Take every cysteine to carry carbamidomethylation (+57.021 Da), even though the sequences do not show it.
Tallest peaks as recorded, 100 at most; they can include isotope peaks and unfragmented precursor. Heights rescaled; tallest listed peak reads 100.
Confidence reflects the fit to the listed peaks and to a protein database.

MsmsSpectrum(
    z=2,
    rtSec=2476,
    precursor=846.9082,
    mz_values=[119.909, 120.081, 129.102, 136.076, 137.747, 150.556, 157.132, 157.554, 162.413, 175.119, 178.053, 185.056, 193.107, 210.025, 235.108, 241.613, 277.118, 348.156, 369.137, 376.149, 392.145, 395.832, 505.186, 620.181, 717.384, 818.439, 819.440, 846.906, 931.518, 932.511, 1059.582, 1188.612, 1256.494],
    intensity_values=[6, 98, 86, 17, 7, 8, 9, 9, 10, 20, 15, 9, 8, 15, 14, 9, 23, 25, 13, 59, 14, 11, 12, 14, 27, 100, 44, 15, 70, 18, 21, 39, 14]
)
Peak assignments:
mz,ion
175.119,y1 +R
717.384,y6
818.439,y7 +T
931.518,y8 +L
1059.582,y9 +Q
1188.612,y10 +E
376.149,b3 +[+42.0106]-ADF
505.186,b4 +E
348.156,a3
846.906,precursor^2+
277.118,int. FE
392.145,int. DFE
120.081,F immonium
819.440,y7 M+1
Best match: [+42.0106]-ADFEEQLTGEEKVR, probability 0.99
PTMs: acetylation on the N-terminus
Calculated mass: 1691.8002 Da
Mass error: +0.9 ppm
Matched intensity: 66%
Bond coverage: 7 of 13
From protein: F-actin-capping protein subunit alpha (CAZA1, C0H8S8)
Protein's organism: Salmo salar
Neutral mass: 1691.802 Da
Order not fixed by the main ion series: A1-F3, G9-V13

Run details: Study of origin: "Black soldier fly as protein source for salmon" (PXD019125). The analysed material came from Salmo salar. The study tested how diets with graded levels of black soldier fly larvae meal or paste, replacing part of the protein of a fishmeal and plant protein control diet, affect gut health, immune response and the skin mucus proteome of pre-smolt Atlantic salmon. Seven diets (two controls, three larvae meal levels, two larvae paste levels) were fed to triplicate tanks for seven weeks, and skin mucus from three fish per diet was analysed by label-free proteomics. Sample details: material: skin mucus; time: 7 weeks of feeding. The proteins had been digested by trypsin. Acquired on Q Exactive with HCD.